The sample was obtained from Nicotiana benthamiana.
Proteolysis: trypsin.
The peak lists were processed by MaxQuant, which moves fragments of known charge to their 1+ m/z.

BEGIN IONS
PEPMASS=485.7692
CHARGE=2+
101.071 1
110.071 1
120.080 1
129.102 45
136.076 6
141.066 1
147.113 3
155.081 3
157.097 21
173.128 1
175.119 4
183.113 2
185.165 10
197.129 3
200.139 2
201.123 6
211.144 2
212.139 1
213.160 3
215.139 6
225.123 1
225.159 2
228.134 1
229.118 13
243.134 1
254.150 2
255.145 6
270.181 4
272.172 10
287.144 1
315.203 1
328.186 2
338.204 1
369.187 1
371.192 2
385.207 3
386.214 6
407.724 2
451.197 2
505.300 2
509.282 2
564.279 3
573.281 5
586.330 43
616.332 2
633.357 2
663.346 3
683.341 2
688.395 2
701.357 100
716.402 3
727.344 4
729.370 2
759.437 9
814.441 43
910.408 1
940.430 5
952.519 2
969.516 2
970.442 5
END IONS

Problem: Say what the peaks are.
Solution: 129.102 [a2], 157.097 [b2], 173.128 [internal-VT-CO], 175.119 [y1], 183.113 [internal-VT-H2O], 185.165 [internal-VI-CO], 201.123 [internal-VT], 213.160 [internal-VI], 229.118 [internal-ID], 255.145 [y2-NH3], 270.181 [b3], 272.172 [y2], 328.186 [internal-VID], 369.187 [y3-NH3], 385.207 [b4], 386.214 [y3], 407.724 [y7^2+], 586.330 [y5], 683.341 [y6-H2O], 701.357 [y6], 814.441 [y7]

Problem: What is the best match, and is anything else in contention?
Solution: GVIDVTNPR (0.99)

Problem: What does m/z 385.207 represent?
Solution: Peak at m/z 385.207, assigned b4: the first 4 residues (GVID), charge 1+.